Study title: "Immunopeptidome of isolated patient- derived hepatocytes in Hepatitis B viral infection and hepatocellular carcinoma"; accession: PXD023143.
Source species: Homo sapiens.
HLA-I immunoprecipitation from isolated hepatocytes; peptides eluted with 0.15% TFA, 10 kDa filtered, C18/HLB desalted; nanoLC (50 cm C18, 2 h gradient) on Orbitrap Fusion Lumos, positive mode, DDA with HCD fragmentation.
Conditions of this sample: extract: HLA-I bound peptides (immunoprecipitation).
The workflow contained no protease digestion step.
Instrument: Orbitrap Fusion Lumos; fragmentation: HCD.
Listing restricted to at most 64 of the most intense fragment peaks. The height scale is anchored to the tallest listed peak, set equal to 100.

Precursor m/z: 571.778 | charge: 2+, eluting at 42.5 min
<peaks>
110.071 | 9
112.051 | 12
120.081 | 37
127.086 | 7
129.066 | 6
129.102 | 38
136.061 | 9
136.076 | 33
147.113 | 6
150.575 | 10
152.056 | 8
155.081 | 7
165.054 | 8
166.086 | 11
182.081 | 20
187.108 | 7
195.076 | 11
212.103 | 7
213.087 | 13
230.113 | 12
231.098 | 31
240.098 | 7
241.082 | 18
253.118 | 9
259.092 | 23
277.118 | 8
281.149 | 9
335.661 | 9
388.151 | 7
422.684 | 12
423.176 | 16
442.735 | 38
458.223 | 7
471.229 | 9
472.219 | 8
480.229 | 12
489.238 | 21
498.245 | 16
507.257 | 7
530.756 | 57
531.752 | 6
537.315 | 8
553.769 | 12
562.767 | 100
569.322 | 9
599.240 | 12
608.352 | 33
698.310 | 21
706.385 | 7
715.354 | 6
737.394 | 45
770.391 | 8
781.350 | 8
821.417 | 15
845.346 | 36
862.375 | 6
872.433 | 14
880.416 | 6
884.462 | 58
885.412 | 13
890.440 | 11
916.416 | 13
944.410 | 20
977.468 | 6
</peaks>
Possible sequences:
- EEFEARKSF	99%
Modified residues: none
Monoisotopic mass: 1141.5404 Da
Share of listed intensity explained: 47%
Backbone bonds with an ion: 7 of 8
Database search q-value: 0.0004
Measured neutral mass: 1141.541 Da
Order not shown by the fragments: R6-K7
Ions assigned: immonium F at 120.081, y1 at 166.086, a2 at 231.098, b2-H2O at 241.082, y2 at 253.118, b2 at 259.092, internal-EF at 277.118, b3-H2O at 388.151, y7++ at 442.735, b8-H2O++ at 480.229, b8++ at 489.238, y8++ at 507.257, y4 at 537.315, precursor-H2O++ at 562.767, y5 at 608.352, y6 at 737.394, b7-H2O at 872.433, y7 at 884.462, b7 at 890.440, b8 at 977.468